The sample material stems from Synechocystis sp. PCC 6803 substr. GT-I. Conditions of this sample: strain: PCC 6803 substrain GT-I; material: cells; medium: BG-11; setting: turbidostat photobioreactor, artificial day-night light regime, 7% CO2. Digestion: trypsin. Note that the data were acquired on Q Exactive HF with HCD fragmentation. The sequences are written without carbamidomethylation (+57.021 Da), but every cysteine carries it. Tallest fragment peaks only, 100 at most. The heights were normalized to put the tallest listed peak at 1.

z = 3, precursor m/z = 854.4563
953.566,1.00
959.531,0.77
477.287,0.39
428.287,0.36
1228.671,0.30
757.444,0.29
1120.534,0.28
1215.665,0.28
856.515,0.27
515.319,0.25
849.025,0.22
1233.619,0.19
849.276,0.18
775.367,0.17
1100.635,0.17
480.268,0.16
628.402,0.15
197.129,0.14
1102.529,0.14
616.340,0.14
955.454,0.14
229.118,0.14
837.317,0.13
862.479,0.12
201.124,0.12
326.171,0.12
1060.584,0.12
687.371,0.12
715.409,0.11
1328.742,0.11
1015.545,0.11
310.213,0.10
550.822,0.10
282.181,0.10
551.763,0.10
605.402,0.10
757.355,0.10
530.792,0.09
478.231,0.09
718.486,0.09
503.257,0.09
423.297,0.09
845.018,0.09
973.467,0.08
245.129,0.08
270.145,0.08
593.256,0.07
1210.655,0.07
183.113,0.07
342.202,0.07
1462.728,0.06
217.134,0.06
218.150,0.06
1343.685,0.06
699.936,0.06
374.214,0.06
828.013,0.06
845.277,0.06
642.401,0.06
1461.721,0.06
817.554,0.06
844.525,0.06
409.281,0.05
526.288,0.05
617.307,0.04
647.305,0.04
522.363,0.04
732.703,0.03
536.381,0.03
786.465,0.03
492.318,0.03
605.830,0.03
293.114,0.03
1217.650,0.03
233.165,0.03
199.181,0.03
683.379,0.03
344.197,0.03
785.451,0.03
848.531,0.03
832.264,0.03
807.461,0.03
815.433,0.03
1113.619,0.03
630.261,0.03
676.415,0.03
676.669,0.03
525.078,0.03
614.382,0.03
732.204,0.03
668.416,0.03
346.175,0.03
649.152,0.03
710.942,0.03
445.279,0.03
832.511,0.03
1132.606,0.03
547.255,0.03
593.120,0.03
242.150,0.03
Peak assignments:
218.150	y(2) +AK
428.287	y(4) +PL
515.319	y(5) +S
628.402	y(6) +I
757.444	y(7) +E
856.515	y(8) +V
953.566	y(9) +P
477.287	y(9)²⁺
1100.635	y(10) +F
550.822	y(10)²⁺
1215.665	y(11) +D
1328.742	y(12) +I
229.118	b(2) +VE
647.305	b(6)
775.367	b(7) +Q
973.467	b(9) +PT
1120.534	b(10) +F
1233.619	b(11) +I
1461.721	b(13) +ID
757.355	b(7)-H2O
955.454	b(9)-H2O
1102.529	b(10)-H2O
201.124	a(2)
197.129	int PV
217.134	int FP-CO
245.129	int FP
282.181	int PLA
326.171	int PVE
342.202	int IID
344.197	int FPV
346.175	int PTF
526.288	int PVEIS
687.371	int PTFIID
1462.728	b(13)+i
Top hit: VEGTLM(ox)QPTFIIDFPVEISPLAK
Match probability: 0.99
Formula: C119H189N25O35S; Theoretical neutral mass: 2560.3499 Da; Error: -1.1 ppm; Share of listed intensity explained: 54%; Bond coverage: 15 of 22; Neutral mass: 2560.347 Da; Stretches of unproven order: V1-E2, G3-M6, P8-T9, P20-L21, A22-K23